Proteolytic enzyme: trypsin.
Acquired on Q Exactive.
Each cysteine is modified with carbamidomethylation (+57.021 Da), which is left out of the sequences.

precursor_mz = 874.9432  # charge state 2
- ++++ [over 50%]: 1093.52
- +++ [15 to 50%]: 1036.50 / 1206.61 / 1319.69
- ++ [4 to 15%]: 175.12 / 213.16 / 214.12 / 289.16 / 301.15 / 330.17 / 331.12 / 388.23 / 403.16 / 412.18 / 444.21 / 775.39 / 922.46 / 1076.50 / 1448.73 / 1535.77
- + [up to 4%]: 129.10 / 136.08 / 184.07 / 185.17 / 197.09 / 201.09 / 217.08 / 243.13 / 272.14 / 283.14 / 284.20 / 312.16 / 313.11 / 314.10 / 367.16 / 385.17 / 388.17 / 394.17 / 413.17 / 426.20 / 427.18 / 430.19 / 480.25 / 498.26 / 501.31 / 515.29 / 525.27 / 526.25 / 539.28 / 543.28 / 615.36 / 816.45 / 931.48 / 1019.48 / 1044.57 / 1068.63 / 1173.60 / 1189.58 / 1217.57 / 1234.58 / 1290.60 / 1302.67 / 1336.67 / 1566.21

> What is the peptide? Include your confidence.
* VNSELIGNFCNLVNR | confident, 99%

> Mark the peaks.
| m/z | ion |
|---|---|
| 175.12 | y1 |
| 289.16 | y2 |
| 388.23 | y3 |
| 501.31 | y4 |
| 615.36 | y5 |
| 775.39 | y6 |
| 922.46 | y7 |
| 1036.50 | y8 |
| 1093.52 | y9 |
| 1206.61 | y10 |
| 1319.69 | y11 |
| 1448.73 | y12 |
| 1535.77 | y13 |
| 214.12 | b2 |
| 301.15 | b3 |
| 430.19 | b4 |
| 543.28 | b5 |
| 272.14 | y2-NH3 |
| 1019.48 | y8-NH3 |
| 1076.50 | y9-NH3 |
| 1189.58 | y10-NH3 |
| 1302.67 | y11-NH3 |
| 197.09 | b2-NH3 |
| 283.14 | b3-H2O |
| 412.18 | b4-H2O |
| 413.17 | b4-NH3 |
| 525.27 | b5-H2O |
| 526.25 | b5-NH3 |
| 515.29 | a5 |
| 185.17 | internal LV-CO |
| 213.16 | internal LV |
| 217.08 | internal SE |
| 243.13 | internal EL |
| 284.20 | internal LIG |
| 312.16 | internal SEL-H2O |
| 313.11 | internal NSE-H2O |
| 330.17 | internal SEL |
| 331.12 | internal NSE |
| 388.17 | internal CNL |
| 444.21 | internal NSEL |

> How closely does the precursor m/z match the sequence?
Theory gives m/z 874.9411; the error is then +2.5 ppm.

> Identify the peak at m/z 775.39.
Ion y6 is the peak at m/z 775.39: the last 6 residues (CNLVNR), charge 1+.

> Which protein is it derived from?
Methionine--tRNA ligase (metG, A0A0B7GWC0, Treponema phagedenis), residues 383 to 397.